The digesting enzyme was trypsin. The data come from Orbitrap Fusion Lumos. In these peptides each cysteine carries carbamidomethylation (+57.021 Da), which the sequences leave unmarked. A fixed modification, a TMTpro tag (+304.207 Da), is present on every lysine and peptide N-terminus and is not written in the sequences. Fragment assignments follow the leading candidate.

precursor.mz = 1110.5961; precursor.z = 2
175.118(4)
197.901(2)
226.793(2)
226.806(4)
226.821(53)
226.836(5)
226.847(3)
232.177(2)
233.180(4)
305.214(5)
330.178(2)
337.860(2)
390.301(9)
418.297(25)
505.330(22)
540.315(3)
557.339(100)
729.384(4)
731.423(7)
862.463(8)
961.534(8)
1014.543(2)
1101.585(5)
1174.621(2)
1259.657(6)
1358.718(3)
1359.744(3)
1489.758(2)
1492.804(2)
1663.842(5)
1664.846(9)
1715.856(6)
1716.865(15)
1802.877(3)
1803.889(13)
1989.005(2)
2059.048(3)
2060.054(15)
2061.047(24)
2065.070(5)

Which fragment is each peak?
175.12: y1 +R
557.34: y5
729.38: y7 +GD
1014.54: y10 +TLA
1101.59: y11 +S
1259.66: y13 +SA
1358.72: y14 +V
1489.76: y15 +M
1715.86: y17 +PE
1802.88: y18 +S
418.30: b1 +L
505.33: b2 +S
731.42: b4 +PE
862.46: b5 +M
961.53: b6 +V
1663.84: b14
330.18: y3-NH3
540.32: y5-NH3
390.30: a1
305.21: intact tag
1664.85: b14 isotope

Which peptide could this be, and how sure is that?
LSPEMVSASTLAGDPITAR (confidence 99%)